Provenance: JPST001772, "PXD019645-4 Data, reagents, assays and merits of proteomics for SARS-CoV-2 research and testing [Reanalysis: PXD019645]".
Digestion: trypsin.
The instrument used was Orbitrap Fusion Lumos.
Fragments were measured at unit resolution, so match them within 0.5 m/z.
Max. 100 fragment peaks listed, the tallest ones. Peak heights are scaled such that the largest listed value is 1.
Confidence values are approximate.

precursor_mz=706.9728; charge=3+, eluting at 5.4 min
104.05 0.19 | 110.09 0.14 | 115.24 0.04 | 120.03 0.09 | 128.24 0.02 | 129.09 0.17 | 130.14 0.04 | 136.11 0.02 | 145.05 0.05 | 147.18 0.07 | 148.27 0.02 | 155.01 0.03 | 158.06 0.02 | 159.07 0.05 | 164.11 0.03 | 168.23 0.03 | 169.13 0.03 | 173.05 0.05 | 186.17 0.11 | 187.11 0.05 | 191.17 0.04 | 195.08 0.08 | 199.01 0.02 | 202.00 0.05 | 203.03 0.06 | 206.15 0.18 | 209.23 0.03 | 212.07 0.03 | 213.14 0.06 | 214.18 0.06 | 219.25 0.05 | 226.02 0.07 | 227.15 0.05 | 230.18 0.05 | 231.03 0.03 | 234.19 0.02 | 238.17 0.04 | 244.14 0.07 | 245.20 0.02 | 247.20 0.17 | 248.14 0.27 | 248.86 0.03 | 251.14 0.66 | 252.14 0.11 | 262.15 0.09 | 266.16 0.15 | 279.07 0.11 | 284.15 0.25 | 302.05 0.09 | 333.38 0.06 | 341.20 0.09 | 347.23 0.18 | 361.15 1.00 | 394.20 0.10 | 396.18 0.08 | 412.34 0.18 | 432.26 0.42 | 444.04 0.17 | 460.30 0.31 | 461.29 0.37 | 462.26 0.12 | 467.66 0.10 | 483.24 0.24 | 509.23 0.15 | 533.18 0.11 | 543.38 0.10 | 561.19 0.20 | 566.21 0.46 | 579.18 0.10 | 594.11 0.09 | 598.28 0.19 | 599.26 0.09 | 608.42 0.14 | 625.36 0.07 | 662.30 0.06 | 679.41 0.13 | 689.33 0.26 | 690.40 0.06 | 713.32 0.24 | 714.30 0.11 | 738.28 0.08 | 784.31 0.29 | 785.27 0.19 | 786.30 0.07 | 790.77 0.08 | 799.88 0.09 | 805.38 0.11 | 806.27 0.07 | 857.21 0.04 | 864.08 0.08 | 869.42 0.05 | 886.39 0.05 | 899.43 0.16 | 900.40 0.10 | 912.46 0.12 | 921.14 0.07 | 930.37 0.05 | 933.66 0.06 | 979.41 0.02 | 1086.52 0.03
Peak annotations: 147.18: y1 | 284.15: y2 | 341.20: y3 | 412.34: y4 | 483.24: y5 | 598.28: y6 | 713.32: y7 | 784.31: y8 | 899.43: y9 | 543.38: y11^2 | 279.07: b2 | 579.18: b5 | 805.38: b7 | 467.66: b8^2 | 129.09: y1-18 | 266.16: y2-18 | 561.19: b5-18 | 251.14: a2 | 394.20: b3 or y4-18 | 104.05: imm(M) | 110.09: imm(H) | 120.03: imm(F) | 599.26: y6 iso1 | 714.30: y7 iso1 | 785.27: y8 iso1 | 900.40: y9 iso1
Top candidate: MFDKGPEQTADDADDAAGHK
Reliability: 99%
Next best: n/a
Mods: none | Chemical formula: C87H131N25O35S | Calculated monoisotopic mass: 2117.8960 Da | Bond coverage: 14 of 19 | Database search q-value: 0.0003 | Precursor neutral mass: 2117.897 Da | Order not fixed by the main ion series: M1-F2, D3-G5, P6-E7, A10-D11